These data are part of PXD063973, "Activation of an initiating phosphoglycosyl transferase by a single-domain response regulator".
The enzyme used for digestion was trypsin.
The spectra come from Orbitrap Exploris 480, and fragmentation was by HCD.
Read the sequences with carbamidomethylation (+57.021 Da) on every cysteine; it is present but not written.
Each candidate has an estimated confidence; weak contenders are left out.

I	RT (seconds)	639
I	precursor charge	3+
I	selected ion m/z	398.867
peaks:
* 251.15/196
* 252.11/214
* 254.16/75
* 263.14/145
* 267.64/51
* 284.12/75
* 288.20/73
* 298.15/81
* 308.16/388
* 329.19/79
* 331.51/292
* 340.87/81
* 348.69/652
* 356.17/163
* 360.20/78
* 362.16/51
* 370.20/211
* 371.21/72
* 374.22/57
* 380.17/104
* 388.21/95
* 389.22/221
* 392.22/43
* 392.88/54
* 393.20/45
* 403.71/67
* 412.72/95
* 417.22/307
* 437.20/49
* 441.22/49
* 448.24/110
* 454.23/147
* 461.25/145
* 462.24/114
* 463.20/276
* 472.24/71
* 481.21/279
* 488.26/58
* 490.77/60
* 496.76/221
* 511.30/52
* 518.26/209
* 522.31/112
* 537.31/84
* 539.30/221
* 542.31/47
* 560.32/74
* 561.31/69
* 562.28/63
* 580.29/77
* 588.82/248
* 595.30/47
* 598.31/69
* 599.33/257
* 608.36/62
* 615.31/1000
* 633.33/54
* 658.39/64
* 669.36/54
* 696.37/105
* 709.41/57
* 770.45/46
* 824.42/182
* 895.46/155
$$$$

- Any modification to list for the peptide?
  Nope.

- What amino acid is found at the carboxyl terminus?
  Arginine, written R.

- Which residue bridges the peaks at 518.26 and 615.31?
  Measured gap 97.05 versus residue mass 97.05: a match to proline (P).

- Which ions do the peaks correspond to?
  m/z 389.22: y3 +VDR
m/z 518.26: y4 +E
m/z 615.31: y5 +P
m/z 308.16: y5++
m/z 472.24: y8++ +QTV
m/z 252.11: b2 +HN
m/z 380.17: b3 +Q
m/z 481.21: b4 +T
m/z 580.29: b5 +V
m/z 371.21: y3-H2O
m/z 696.37: y6-H2O
m/z 348.69: y6-H2O++
m/z 362.16: b3-H2O
m/z 463.20: b4-H2O
m/z 562.28: b5-H2O

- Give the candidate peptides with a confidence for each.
  #1 HNQTVPEVDR, 0.99
Another precursor seems to contribute: TVPADTAAYKR, charge 3, m/z 398.21; its peaks: y4 537.31, y5 608.36, y7 824.42, y8 895.46